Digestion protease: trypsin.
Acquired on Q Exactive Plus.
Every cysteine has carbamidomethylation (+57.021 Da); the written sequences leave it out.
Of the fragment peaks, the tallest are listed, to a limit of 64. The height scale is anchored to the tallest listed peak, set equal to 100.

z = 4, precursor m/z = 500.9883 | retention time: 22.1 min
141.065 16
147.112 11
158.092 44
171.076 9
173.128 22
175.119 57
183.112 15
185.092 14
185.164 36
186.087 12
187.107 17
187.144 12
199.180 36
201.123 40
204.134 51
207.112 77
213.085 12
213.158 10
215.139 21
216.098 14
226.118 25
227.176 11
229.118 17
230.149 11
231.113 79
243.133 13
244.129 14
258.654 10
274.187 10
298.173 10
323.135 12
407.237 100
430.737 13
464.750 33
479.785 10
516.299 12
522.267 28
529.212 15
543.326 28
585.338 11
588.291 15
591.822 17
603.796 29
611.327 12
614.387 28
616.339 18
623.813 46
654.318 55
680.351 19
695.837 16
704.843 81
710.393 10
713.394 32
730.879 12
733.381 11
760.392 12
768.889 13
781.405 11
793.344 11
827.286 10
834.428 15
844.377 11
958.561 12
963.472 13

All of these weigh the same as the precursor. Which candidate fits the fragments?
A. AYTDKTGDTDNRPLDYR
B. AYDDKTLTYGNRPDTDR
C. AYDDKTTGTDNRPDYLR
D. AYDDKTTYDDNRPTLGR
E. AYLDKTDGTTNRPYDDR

Chosen: D (AYDDKTTYDDNRPTLGR).

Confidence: confident
Peak labels: 158.092 = y1-NH3; 175.119 = y1; 207.112 = a2; 407.237 = y7++; 464.750 = y8++; 522.267 = y9++; 543.326 = y5; 603.796 = y10++; 654.318 = y11++; 695.837 = y12-H2O++; 704.843 = y12++; 768.889 = y13++